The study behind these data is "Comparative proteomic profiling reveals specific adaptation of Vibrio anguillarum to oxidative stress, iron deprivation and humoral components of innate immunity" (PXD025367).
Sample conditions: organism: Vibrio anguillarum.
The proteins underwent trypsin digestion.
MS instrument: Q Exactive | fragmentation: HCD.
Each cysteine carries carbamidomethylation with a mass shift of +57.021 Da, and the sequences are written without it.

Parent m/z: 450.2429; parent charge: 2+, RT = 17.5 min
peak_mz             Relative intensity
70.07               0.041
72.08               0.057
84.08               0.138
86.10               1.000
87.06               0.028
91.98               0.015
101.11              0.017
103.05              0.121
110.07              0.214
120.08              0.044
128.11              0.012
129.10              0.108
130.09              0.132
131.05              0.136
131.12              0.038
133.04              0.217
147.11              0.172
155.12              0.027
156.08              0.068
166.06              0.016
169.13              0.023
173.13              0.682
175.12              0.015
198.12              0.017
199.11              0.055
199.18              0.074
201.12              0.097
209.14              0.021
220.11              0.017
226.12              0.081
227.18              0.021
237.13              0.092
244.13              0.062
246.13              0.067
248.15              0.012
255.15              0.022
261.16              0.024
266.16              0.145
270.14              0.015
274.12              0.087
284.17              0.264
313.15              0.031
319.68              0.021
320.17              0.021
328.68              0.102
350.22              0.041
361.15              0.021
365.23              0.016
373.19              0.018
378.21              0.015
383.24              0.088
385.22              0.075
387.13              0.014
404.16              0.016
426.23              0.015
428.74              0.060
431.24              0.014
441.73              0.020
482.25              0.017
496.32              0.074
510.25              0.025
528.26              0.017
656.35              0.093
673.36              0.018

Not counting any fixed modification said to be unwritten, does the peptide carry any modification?
Yes, carbamylation on the N-terminus.

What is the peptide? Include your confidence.
(carb)-SLCIVHK [probable, 90%]

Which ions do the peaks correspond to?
{"y1": 147.11, "y2": 284.17, "y3": 383.24, "y4": 496.32, "y5": 656.35, "y5++": 328.68, "y6++": 385.22, "b1": 131.05, "b2": 244.13, "b3": 404.16, "y1-H2O": 129.10, "y1-NH3": 130.09, "y2-H2O": 266.16, "y3-H2O": 365.23, "y5-NH3++": 320.17, "b2-H2O": 226.12, "a1": 103.05, "prec-NH3++": 441.73, "VH-CO internal": 209.14, "VH internal": 237.13, "LC-CO internal": 246.13, "LC internal": 274.12, "IVH internal": 350.22, "CIV internal": 373.19, "CIVH internal": 510.25, "imm. V": 72.08, "imm. K-NH3": 84.08, "imm. L/I": 86.10, "imm. K": 101.11, "imm. H": 110.07, "imm. C(cam)": 133.04}